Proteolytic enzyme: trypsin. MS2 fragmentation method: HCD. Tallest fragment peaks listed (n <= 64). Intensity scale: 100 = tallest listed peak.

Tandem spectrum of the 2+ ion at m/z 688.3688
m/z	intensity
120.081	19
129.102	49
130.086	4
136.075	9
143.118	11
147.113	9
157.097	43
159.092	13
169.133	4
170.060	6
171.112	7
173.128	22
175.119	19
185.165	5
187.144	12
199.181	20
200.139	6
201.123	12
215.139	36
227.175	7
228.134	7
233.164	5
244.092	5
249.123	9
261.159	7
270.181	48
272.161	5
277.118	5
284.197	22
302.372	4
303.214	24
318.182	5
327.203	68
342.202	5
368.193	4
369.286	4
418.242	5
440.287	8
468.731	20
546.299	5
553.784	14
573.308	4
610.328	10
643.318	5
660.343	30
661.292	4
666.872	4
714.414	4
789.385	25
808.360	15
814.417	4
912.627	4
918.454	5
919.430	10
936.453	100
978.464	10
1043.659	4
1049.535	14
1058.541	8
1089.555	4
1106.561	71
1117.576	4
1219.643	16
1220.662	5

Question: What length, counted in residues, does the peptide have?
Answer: Its length is 11 residues.

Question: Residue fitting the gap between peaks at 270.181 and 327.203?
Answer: The residue matching the gap of 57.022 is glycine (G), residue mass 57.021.

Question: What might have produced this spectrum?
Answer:
#1 [Carbamyl]-LLGIFENQDRK | 0.99

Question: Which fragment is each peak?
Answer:
ion	m/z
imm(F)	120.081
a1+	129.102
y1-NH3+	130.086
int LG-CO	143.118
y1+	147.113
b1+	157.097
int LG	171.112
int IF-CO	233.164
int EN	244.092
int FE-CO	249.123
int IF	261.159
b2+	270.181
int FE	277.118
int LGI	284.197
y2+	303.214
int GIF	318.182
b3+	327.203
y3+	418.242
b4+	440.287
y7++	468.731
y4+	546.299
y9++	553.784
y10++	610.328
y5-NH3+	643.318
y5+	660.343
y6+	789.385
y7-NH3+	919.430
y7+	936.453
y8+	1049.535
y9+	1106.561
y10+	1219.643

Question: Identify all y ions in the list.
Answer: y1, y2, y3, y4, y5, y6, y7, y8, y9 and y10.

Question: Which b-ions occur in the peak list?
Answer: b1, b2, b3 and b4.